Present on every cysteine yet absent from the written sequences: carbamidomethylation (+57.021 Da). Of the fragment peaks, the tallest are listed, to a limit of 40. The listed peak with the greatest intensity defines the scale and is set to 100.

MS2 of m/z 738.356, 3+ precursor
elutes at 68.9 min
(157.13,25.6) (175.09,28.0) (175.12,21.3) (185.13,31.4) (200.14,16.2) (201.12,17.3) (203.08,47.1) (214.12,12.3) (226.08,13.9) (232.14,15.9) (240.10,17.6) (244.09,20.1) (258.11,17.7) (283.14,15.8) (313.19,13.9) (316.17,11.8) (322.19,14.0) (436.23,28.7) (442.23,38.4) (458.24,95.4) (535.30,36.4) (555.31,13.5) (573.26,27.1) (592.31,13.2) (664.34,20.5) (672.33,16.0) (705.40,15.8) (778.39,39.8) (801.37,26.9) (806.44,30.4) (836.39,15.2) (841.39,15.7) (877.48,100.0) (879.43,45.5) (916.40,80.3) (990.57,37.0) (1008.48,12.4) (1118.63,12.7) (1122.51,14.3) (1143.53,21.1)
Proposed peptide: ALQDISLWNCAVSHAGEQGR via the M+1 peak [moderate]
Peak labels:
m/z 175.12: y1
m/z 232.14: y2
m/z 841.39: y8
m/z 836.39: y15 2+
m/z 185.13: b2
m/z 313.19: b3
m/z 157.13: a2

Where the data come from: The biological source of the sample is Mus musculus. Recorded for this sample: material: brain tryptic digest; dose: 100 ng peptide injected. Cleavage enzyme: trypsin. Fragmentation: HCD; instrument: Q Exactive.